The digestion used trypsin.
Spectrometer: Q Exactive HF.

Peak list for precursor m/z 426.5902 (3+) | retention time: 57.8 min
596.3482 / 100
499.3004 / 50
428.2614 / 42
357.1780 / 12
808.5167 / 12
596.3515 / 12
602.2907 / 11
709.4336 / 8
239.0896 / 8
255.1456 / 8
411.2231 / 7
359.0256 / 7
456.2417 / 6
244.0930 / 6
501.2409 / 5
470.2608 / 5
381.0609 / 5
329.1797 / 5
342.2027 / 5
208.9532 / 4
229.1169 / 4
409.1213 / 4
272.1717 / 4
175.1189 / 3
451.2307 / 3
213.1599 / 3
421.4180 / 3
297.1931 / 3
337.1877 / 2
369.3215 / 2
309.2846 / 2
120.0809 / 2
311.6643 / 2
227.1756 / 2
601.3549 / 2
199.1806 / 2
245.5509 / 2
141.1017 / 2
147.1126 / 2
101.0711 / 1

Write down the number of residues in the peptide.
13 residues long.

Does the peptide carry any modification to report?
No reportable modification.

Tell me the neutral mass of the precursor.
The value is 1276.749 Da, the product of (m/z − 1.00728) and 3.

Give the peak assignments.
y1+ = 175.12, y2+ = 272.17, y4+ = 428.26, y5+ = 499.30, y6+ = 596.35, y7+ = 709.43, b3+ = 244.09, b4+ = 357.18, b5+ = 470.26, y2-NH3+ = 255.15, a2+ = 101.07, a4+ = 329.18, internal-LI-CO = 199.18, internal-IV = 213.16, internal-LI = 227.18, internal-DL = 229.12, internal-DLI = 342.20

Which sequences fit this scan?
1. GADLIVIPAGVPR, 99%

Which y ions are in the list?
y1, y2, y4, y5, y6 and y7.